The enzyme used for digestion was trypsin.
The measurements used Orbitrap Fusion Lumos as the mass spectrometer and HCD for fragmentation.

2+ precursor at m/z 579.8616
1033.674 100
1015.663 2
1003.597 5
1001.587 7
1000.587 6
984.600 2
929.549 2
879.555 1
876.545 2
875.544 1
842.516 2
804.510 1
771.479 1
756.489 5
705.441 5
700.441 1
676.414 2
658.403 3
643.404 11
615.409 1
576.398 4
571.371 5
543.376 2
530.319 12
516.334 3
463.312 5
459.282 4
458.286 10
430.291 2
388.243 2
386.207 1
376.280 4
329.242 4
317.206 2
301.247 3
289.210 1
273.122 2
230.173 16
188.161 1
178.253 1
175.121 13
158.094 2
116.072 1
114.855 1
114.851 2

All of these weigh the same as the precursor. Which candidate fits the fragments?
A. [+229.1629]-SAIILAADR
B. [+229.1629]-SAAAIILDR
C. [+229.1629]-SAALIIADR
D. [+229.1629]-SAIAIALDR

Candidate B, [+229.1629]-SAAAIILDR.

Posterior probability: 99%
Matched peaks:
  158.094 y1-NH3
  175.121 y1
  230.173 cleaved tag
  273.122 y2-NH3
  289.210 a1
  317.206 b1
  386.207 y3-NH3
  388.243 b2
  459.282 b3
  530.319 b4
  615.409 a5
  643.404 b5
  700.441 y6
  756.489 b6
  771.479 y7
  842.516 y8
  984.600 b8